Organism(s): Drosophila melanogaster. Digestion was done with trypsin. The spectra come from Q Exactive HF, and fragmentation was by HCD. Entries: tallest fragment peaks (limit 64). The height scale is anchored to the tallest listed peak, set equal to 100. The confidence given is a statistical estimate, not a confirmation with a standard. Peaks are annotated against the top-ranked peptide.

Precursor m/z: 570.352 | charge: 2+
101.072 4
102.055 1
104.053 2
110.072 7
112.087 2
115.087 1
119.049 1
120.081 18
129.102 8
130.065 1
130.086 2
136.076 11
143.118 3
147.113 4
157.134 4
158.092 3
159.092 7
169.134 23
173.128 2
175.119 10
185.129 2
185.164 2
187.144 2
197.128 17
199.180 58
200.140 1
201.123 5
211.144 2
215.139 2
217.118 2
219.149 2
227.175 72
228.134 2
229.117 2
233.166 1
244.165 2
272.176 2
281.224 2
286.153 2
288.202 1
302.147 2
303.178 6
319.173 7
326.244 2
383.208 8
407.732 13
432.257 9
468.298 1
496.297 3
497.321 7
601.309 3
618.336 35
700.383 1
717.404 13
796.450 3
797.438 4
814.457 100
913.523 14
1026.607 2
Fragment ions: 112.087 = immonium R-NH3, 158.092 = y1-NH3, 159.092 = immonium W, 169.134 = internal VP-CO, 175.119 = y1, 197.128 = internal VP, 199.180 = a2, 227.175 = b2, 286.153 = internal VW, 302.147 = y3-NH3, 319.173 = y3, 326.244 = b3, 383.208 = internal PVW, 407.732 = y7^2+, 432.257 = y4, 601.309 = y5-NH3, 618.336 = y5, 700.383 = y6-NH3, 717.404 = y6, 796.450 = y7-H2O, 797.438 = y7-NH3, 814.457 = y7, 913.523 = y8, 1026.607 = y9
Top hit: LLVPVWLGSR - 0.99
PTMs: none | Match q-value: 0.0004 | From protein: E3 ubiquitin-protein ligase listerin (Ltn1, Q9VW09) | Protein's organism: Drosophila melanogaster | Precursor neutral mass: 1138.689 Da | Residues whose order the peaks leave open: G8-S9